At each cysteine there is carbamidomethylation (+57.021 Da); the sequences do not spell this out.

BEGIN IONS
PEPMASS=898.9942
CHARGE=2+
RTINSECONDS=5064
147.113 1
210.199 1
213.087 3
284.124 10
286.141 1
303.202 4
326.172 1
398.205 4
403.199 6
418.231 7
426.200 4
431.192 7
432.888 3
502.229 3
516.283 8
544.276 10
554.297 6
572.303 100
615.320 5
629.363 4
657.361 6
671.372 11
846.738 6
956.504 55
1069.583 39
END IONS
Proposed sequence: IAPDAFLLGEVVPGN(deam)GVK [90%]
Modified residues: deamidation on N15 | Monoisotopic mass: 1795.9720 Da | Precursor error: +1.0 ppm | Matched intensity: 85% | Source protein: Phosphoribosylformylglycinamidine cyclo-ligase (CHLRE_07g318750v5, A8I6R4) | Location: 354-371 | Protein's organism: Chlamydomonas reinhardtii | Neutral mass: 1795.974 Da | Order not shown by the fragments: I1-L7, G9-V11, P13-G14, G16-V17
Assigned peaks: 147.113: y1 | 213.087: int PD | 284.124: int APD | 286.141: int GEV | 303.202: y3 | 418.231: y4 | 426.200: int PGN(deam)GV | 431.192: int PDAF | 544.276: int PDAFL | 572.303: y6 | 657.361: int PDAFLL | 671.372: y7 | 956.504: y10 | 1069.583: y11

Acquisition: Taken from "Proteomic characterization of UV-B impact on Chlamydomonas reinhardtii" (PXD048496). Source organism: Chlamydomonas reinhardtii. Enzymatic digestion was performed using trypsin. Data acquired on Q Exactive HF.